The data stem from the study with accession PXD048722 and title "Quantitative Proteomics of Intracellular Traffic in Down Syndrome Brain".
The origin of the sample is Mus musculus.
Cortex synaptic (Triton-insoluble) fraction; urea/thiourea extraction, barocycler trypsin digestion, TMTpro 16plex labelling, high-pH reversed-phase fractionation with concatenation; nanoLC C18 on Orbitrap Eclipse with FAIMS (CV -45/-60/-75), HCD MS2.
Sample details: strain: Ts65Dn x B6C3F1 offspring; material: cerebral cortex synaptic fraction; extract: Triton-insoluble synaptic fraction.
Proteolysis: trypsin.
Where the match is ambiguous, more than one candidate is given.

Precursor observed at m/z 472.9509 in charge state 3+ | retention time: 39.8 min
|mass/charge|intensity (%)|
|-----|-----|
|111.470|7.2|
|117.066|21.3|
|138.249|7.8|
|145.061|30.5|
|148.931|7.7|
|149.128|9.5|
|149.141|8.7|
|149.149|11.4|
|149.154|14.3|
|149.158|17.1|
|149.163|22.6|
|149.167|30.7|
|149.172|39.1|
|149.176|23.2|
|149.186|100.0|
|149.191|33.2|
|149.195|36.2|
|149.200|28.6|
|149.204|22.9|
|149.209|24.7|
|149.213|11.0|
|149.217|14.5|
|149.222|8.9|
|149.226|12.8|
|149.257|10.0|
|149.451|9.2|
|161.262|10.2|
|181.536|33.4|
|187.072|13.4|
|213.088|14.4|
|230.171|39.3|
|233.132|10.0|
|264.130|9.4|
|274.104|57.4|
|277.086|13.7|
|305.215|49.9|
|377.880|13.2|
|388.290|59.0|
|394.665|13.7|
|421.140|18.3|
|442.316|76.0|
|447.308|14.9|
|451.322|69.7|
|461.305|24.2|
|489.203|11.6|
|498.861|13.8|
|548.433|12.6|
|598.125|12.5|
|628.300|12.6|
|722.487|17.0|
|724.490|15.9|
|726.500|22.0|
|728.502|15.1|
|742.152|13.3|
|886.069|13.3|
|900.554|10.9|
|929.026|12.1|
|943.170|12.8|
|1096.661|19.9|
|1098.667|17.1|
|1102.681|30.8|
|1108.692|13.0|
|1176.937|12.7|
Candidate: SGEM(ox)IK(tmtpro)K(tmtpro)
Certainty: confident
Molecular formula: C49[13C]14H111N11[15N]4O18S
Calculated mass: 1415.8303 Da
Mass error: +0.4 ppm
Matched intensity: 24%
Cleavages seen: 5 of 6
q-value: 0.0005
Protein match: Far upstream element-binding protein 2 (Khsrp, Q3U0V1)
Neutral mass: 1415.831 Da
Residues whose order the peaks leave open: S1-G2
Fragment assignments:
m/z 117.066: a2+
m/z 145.061: b2+
m/z 274.104: b3+
m/z 305.215: intact tag
m/z 421.140: b4+
m/z 442.316: y2++
m/z 451.322: y1+
m/z 498.861: y3++